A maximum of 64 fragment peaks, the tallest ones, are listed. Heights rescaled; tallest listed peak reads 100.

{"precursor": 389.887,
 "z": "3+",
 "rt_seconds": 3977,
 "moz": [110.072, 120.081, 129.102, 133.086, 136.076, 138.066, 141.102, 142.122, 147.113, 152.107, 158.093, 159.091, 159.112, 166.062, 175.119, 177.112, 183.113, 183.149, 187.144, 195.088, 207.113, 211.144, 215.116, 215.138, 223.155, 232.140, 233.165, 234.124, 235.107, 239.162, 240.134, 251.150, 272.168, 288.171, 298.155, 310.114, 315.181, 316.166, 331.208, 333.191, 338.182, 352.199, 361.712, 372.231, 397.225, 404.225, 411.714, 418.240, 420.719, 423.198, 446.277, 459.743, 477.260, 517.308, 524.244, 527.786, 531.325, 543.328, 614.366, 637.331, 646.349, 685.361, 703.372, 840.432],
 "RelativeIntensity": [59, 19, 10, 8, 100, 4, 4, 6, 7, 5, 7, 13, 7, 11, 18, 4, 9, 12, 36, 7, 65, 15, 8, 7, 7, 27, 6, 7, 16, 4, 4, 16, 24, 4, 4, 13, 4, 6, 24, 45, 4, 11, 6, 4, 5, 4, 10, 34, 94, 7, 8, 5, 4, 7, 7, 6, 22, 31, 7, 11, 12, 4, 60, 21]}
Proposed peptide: LTIHGDLSVGR, confident, 99%
Chemical formula: C50H86N16O16; Calculated monoisotopic mass: 1166.6408 Da; Explained intensity: 51%; Observed mass: 1166.639 Da
Matched peaks: 110.072 (immonium H), 158.093 (y1-NH3), 175.119 (y1), 187.144 (a2), 195.088 (int. HG), 215.116 (y2-NH3), 215.138 (b2), 223.155 (int. IH-CO), 232.140 (y2), 251.150 (int. IH), 310.114 (int. HGD), 331.208 (y3), 352.199 (int. TIH), 411.714 (y8-H2O²⁺), 418.240 (y4), 420.719 (y8²⁺), 423.198 (int. IHGD), 477.260 (y9²⁺), 527.786 (y10²⁺), 531.325 (y5), 637.331 (b6), 646.349 (y6), 685.361 (y7-H2O), 703.372 (y7), 840.432 (y8)

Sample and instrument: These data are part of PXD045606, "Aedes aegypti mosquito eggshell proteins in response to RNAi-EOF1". Taxonomy: Aedes aegypti aegypti. Eggshells enriched by Dounce homogenization and filtration, extracted in 6 M guanidine HCl, ethanol precipitated, run 1 cm into SDS-PAGE gel, in-gel trypsin/LysC digestion, Q Exactive Plus nanoESI LC-MS/MS. The sample: material: eggshell from mature ovarian follicles; extract: 6 M guanidine hydrochloride extraction, gel band; time: 4 days after blood meal. Proteins were digested with trypsin. The peptides were measured on Q Exactive Plus.